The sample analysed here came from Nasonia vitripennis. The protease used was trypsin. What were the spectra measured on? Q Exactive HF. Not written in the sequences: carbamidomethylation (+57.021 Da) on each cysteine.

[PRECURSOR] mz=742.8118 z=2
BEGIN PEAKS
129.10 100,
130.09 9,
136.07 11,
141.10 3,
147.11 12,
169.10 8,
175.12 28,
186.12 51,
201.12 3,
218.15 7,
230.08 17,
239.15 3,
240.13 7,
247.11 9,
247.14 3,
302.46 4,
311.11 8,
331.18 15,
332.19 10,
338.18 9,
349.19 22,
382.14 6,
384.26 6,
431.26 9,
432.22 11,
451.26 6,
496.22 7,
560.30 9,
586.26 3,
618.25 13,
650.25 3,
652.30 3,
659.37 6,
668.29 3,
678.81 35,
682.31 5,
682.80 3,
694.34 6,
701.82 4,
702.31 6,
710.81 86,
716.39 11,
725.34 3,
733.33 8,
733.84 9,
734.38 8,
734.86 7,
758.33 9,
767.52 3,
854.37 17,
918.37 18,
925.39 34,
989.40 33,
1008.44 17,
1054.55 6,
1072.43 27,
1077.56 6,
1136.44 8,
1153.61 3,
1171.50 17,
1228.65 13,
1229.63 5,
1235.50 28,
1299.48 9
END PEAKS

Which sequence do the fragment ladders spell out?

The precursor at m/z 742.8118, charge 2+, has a neutral mass of 1483.609 Da.

y-ion series, C-terminus onward, starting at 19.018 (water plus a proton):
y1 175.12: +156.10 = R
y2 338.18: +163.06 = Y
y3 451.26: +113.08 = L/I
y5 758.33: +307.07 = a mass that would fit C(+57.02) + M(+15.99)
y6 918.37: +160.04 = C(+57.02)
y7 989.40: +71.03 = A
y8 1136.44: +147.04 = M(+15.99)
y9 1299.48: +163.04 = Y
What remains between the final y ion and the whole peptide (MH+)? 185.14 = a mass that would fit G + K

The b series goes from the N-terminus, and its starting value is a proton (1.007):
b2 186.12: +185.11 = a mass that would fit G + K
b3 349.19: +163.07 = Y
b4 496.22: +147.03 = M(+15.99)

That gives <gap 185.11>YM(ox)AC<gap 307.07>LYR; these steps do not settle the rest. I and L are not distinguished.

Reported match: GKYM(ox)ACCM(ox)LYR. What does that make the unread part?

GK weighs 185.116, for the gap of 185.11.
C(cam)M(ox) weighs 307.066, for the gap of 307.07.
Total: 1483.608 Da calculated, 1483.609 Da from the precursor.

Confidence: 99%
Marked peaks: prec-CH4SO^2+ 710.81 | b2 186.12 | y7 989.40 | y9-CH4SO 1235.50 | y1 175.12 | y8-CH4SO 1072.43 | b3 349.19 | y6 918.37 | y6-CH4SO 854.37 | b3-H2O 331.18 | y9-CH4SO^2+ 618.25 | imm(Y) 136.07 | b4-CH4SO 432.22 | y5 758.33 | y2 338.18 | y9 1299.48 | y8 1136.44 | b2-NH3 169.10 | b4 496.22 | y5-CH4SO 694.34 | y3 451.26 | int. YM(ox)A 382.14 | y9^2+ 650.25
Likely interfering peptide: KQAEQQLVEVNAK, charge 2, m/z 742.91; its peaks: y1 147.11 | y2 218.15 | y3 332.19 | y4 431.26 | y5 560.30 | y6 659.37 | b9 1054.55 | b10 1153.61 | y11 1228.65